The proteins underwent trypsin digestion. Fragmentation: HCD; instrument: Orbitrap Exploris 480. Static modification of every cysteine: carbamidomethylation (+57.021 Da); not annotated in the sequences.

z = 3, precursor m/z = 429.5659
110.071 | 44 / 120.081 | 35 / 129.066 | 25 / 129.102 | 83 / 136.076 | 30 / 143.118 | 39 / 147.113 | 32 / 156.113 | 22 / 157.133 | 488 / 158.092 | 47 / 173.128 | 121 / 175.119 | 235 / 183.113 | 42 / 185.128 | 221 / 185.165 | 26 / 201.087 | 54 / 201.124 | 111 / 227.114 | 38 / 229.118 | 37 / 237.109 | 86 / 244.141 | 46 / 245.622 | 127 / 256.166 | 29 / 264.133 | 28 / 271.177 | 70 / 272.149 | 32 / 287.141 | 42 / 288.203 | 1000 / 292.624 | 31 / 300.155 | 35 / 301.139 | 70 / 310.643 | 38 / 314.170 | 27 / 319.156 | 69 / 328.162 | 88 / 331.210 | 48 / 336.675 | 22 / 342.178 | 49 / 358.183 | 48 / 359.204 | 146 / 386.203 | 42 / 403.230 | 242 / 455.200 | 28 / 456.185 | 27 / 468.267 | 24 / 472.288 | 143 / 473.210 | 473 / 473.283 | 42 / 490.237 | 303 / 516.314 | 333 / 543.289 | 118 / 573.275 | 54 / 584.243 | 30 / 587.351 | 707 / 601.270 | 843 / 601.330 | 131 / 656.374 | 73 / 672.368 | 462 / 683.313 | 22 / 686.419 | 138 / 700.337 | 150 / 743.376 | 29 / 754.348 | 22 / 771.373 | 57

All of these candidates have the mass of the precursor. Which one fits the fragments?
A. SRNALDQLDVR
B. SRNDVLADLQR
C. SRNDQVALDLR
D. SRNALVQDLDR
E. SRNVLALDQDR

Choose C, SRNDQVALDLR. b and y ions matched in the spectrum: 3 for A, 5 for B, 14 for C, 4 for D and 3 for E.

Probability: 0.99
Fragment annotation: 157.133 [internal-AL-CO]; 158.092 [y1-NH3]; 175.119 [y1]; 185.128 [internal-AL]; 201.124 [internal-LD-CO]; 227.114 [b2-NH3]; 229.118 [internal-LD]; 237.109 [b4^2]; 244.141 [b2]; 271.177 [y2-NH3]; 288.203 [y2]; 292.624 [b5-NH3^2]; 300.155 [internal-ALD]; 301.139 [b5^2]; 358.183 [b3]; 386.203 [y3-NH3]; 403.230 [y3]; 455.200 [b4-H2O]; 456.185 [b4-NH3]; 473.210 [b4]; 516.314 [y4]; 573.275 [a5]; 584.243 [b5-NH3]; 587.351 [y5]; 601.270 [b5]; 683.313 [b6-NH3]; 686.419 [y6]; 700.337 [b6]; 743.376 [a7]; 754.348 [b7-NH3]; 771.373 [b7]